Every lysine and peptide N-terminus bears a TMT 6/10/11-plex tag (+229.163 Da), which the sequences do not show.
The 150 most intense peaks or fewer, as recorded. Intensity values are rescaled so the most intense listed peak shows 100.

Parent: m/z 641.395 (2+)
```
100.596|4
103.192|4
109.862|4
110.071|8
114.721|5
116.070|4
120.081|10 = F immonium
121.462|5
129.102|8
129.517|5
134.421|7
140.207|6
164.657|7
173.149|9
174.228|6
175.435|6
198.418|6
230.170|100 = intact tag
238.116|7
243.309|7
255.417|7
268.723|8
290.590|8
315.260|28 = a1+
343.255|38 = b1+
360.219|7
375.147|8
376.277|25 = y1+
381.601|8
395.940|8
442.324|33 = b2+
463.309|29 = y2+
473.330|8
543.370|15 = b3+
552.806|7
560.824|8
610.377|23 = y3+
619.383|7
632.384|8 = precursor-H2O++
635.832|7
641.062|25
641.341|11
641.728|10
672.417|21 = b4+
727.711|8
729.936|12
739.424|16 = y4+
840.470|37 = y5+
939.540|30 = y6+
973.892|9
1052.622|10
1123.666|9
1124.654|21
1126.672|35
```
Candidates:
  LVTEFSK	secure
Modified residues: only the fixed ones; Elemental formula: C54[13C]8H102N10[15N]2O16; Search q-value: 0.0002; From protein: RNA-binding protein NOB1 (NOB1, A0A8C0T7F4); Measured neutral mass: 1280.775 Da; Stretches of unproven order: none

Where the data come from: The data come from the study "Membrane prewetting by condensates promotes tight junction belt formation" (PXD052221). The analysed material came from Canis lupus familiaris. Conditions of this sample: strain: MDCK-II. Protease: trypsin. For these measurements the instrument was Orbitrap Fusion Lumos.